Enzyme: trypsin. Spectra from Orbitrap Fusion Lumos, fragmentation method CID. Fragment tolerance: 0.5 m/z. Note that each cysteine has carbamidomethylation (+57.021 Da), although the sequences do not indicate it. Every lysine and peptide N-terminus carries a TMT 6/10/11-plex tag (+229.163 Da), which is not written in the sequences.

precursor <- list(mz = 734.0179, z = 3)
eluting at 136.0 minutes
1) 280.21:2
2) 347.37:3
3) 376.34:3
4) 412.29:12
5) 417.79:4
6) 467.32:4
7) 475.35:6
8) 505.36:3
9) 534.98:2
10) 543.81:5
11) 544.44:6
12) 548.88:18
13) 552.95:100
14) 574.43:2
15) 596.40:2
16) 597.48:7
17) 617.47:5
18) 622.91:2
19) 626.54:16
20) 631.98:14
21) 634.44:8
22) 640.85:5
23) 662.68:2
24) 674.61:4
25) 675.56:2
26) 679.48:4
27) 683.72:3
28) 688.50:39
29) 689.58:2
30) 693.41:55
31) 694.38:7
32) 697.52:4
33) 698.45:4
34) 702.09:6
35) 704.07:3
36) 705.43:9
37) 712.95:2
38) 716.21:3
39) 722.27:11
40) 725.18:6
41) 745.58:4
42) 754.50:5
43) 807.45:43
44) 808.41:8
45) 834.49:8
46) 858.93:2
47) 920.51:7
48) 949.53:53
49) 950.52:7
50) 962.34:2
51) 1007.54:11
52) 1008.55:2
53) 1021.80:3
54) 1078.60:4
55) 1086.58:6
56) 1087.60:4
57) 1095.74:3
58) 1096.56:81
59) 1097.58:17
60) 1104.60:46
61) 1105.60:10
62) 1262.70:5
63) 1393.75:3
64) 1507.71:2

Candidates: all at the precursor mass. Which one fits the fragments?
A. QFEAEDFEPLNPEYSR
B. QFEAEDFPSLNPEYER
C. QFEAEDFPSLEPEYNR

Option B. How many b and y ions does each candidate match? 10 for A, 19 for B and 14 for C.

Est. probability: 99%
Annotation:
  347.37 y5++
  467.32 y3
  505.36 b2
  548.88 b7++
  552.95 y9++
  596.40 y4
  597.48 b8++
  626.54 y10++
  631.98 b9-H2O++
  634.44 b3
  640.85 b9++
  688.50 b10-H2O++ or b4-NH3
  693.41 y5
  694.38 y5 iso1
  697.52 b10++
  705.43 b4
  754.50 b11++
  807.45 y6
  808.41 y6 iso1
  834.49 b5
  920.51 y7
  949.53 b6
  950.52 b6 iso1
  1007.54 y8
  1008.55 y8 iso1
  1078.60 b7-H2O
  1086.58 y9-H2O
  1096.56 b7
  1097.58 b7 iso1
  1104.60 y9
  1105.60 y9 iso1
  1262.70 b9-H2O
  1393.75 b10
  1507.71 b11